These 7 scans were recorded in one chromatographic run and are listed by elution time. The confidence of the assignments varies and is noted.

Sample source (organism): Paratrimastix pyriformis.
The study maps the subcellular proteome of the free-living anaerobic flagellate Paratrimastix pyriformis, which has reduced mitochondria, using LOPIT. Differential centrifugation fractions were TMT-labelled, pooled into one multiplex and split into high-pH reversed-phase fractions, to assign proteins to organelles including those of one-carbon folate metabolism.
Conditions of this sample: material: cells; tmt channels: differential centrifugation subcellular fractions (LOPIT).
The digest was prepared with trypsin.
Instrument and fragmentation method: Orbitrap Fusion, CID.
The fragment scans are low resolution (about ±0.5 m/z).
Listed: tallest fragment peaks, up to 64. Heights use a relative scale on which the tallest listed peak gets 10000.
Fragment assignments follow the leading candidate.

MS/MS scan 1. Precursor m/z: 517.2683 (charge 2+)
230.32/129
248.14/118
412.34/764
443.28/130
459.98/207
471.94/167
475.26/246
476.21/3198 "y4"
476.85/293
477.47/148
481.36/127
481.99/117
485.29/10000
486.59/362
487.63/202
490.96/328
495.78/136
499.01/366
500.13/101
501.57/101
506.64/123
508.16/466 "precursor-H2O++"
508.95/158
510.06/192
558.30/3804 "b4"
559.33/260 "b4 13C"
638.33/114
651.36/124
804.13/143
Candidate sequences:
- [TMT6plex]-AAADGPM[Oxidation]R - fair
Precursor neutral mass: 1032.522 Da

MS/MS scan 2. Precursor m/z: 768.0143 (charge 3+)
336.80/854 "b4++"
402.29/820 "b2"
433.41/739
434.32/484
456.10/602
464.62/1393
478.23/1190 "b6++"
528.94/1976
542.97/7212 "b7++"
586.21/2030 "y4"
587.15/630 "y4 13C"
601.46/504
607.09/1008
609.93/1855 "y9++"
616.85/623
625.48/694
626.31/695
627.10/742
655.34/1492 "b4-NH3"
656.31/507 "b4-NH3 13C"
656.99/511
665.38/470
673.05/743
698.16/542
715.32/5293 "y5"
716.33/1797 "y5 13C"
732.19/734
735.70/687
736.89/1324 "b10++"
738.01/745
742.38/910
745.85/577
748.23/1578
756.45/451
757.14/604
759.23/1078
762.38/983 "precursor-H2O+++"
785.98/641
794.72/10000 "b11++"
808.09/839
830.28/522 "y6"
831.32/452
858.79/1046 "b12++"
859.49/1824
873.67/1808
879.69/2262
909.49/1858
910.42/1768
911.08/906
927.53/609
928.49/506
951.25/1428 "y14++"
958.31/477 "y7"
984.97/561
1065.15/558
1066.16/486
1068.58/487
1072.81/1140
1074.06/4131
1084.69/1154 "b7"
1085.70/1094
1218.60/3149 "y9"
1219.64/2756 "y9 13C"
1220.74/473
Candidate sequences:
- [TMT6plex]-GDRNPWEPYQDEHNC[Carbamidomethyl]R - firm
PTMs: a TMT 6/10/11-plex tag on the N-terminus and carbamidomethylation on C15
Molecular formula: C94[13C]4H141N30[15N]O32S
Protein match: WWE domain-containing protein (PAPYR_11311, A0ABQ8U887)
Precursor neutral mass: 2301.021 Da

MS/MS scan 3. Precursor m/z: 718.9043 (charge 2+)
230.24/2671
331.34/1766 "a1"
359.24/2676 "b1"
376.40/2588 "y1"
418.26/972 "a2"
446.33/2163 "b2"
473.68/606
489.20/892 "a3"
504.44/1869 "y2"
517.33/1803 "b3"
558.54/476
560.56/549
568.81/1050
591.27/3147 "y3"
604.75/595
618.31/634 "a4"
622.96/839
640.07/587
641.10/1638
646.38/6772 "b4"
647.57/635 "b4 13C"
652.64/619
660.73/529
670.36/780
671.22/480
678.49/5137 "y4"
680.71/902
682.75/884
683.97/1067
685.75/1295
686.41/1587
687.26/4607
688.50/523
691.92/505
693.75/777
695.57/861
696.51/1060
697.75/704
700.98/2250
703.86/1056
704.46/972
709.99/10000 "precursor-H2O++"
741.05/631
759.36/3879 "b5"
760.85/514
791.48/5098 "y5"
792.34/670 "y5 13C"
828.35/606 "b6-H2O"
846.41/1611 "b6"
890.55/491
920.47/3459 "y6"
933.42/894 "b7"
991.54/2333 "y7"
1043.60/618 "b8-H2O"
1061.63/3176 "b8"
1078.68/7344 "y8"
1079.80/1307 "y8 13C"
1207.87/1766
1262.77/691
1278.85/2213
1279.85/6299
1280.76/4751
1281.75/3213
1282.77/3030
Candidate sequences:
- [TMT6plex]-ESAELSSQK[TMT6plex] - firm
PTMs: a TMT 6/10/11-plex tag on the N-terminus and a TMT 6/10/11-plex tag on K9
Molecular formula: C55[13C]8H107N13[15N]2O22
Protein match: Uncharacterized protein (PAPYR_5296, A0ABQ8UHS0)
Precursor neutral mass: 1435.794 Da

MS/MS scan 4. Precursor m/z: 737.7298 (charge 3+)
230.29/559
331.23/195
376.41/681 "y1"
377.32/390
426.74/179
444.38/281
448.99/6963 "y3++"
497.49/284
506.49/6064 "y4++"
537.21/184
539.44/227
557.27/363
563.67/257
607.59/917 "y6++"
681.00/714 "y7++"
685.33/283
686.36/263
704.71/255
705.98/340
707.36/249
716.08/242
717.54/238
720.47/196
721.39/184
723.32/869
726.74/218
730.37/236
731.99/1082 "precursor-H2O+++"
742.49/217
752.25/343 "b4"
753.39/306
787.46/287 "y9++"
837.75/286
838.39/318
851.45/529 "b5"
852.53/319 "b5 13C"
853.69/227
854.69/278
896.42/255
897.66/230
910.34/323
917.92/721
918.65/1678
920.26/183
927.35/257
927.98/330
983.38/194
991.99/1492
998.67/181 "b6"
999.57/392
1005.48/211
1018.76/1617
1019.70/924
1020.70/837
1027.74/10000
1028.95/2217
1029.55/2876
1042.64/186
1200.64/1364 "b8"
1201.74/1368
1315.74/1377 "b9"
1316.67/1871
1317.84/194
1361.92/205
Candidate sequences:
- [TMT6plex]-FC[Carbamidomethyl]TNVFSDDYK[TMT6plex]K[TMT6plex] - firm
PTMs: a TMT 6/10/11-plex tag on the N-terminus, carbamidomethylation on C2, a TMT 6/10/11-plex tag on K11 and a TMT 6/10/11-plex tag on K12
Molecular formula: C92[13C]12H158N19[15N]3O28S
Protein match: Ras-related protein Rab-23 (PAPYR_172, A0ABQ8UZG0)
Precursor neutral mass: 2210.168 Da

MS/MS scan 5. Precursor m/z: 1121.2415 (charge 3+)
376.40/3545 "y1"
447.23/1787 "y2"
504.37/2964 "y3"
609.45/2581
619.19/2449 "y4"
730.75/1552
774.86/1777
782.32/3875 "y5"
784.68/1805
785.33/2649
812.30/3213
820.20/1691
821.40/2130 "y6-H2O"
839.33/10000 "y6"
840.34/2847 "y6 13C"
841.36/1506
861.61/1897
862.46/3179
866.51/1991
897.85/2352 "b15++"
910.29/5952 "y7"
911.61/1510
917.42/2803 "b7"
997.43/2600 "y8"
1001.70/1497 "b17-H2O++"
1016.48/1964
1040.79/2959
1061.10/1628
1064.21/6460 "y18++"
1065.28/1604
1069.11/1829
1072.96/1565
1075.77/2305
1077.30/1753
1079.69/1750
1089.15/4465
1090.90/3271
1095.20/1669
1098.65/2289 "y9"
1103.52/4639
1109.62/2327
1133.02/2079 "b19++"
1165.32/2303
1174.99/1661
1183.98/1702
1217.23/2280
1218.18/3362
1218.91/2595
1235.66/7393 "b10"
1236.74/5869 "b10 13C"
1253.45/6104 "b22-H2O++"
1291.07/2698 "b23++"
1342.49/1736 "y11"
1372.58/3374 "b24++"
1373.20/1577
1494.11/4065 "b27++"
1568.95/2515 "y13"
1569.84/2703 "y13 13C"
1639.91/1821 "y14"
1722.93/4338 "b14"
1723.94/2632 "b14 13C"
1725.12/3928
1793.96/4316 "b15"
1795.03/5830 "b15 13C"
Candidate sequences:
- [TMT6plex]-GTTLTTIC[Carbamidomethyl]GTPQYVAPEMLTSAGYDGAK[TMT6plex] - firm
PTMs: a TMT 6/10/11-plex tag on the N-terminus, carbamidomethylation on C8 and a TMT 6/10/11-plex tag on K28
Molecular formula: C141[13C]8H239N33[15N]2O48S2
Protein match: Serine/threonine protein kinase (PAPYR_3676, A0ABQ8UU69)
Precursor neutral mass: 3360.703 Da

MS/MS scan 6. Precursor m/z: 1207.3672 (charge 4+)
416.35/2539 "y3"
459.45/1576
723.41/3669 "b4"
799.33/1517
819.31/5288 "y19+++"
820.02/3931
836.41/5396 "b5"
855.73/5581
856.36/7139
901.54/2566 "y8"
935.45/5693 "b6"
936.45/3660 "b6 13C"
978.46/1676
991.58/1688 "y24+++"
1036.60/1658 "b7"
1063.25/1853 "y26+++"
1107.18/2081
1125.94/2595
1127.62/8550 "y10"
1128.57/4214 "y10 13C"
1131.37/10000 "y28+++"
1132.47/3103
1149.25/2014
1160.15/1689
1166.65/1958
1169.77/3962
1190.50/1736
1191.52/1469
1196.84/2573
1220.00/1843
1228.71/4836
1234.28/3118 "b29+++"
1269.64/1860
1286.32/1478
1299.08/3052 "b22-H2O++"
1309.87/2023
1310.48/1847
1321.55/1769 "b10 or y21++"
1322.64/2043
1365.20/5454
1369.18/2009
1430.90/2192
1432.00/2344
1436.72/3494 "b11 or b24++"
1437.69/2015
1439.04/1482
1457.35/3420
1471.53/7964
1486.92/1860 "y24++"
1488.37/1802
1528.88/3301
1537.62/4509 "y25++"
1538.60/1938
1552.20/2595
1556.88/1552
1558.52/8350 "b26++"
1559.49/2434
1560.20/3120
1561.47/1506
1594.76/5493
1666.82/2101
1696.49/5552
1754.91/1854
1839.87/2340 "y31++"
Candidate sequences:
- [TMT6plex]-NDYTLVTIGDDGFLTLMSADNETREDLK[TMT6plex]LPEGELADQIR - good
PTMs: a TMT 6/10/11-plex tag on the N-terminus and a TMT 6/10/11-plex tag on K28
Molecular formula: C203[13C]8H339N51[15N]2O73S
Protein match: Eukaryotic translation initiation factor 5A (PAPYR_5314, A0ABQ8UHU4)
Precursor neutral mass: 4825.440 Da

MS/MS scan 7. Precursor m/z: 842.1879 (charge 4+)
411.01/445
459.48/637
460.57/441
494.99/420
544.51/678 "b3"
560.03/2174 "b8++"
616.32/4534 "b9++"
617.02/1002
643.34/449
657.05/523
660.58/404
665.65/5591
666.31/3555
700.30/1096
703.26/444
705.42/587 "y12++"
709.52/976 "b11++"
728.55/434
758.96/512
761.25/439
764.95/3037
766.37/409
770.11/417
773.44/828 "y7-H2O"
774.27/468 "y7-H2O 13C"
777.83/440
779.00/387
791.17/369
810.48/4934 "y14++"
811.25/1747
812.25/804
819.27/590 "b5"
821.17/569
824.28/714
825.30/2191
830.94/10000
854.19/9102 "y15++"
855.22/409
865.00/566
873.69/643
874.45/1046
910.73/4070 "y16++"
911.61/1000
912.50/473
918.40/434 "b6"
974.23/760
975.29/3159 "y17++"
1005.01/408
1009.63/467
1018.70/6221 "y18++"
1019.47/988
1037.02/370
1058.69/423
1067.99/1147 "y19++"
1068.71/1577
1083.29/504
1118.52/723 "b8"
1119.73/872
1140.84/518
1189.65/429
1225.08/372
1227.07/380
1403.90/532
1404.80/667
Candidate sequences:
- [TMT6plex]-SINDC[Carbamidomethyl]VAELVSELSPLDTFVRPPTSFSR - good
PTMs: a TMT 6/10/11-plex tag on the N-terminus and carbamidomethylation on C5
Molecular formula: C145[13C]4H238N37[15N]O48S
Protein match: Hect e3 ubiquitin (PAPYR_5611, A0ABQ8UHC6)
Precursor neutral mass: 3364.722 Da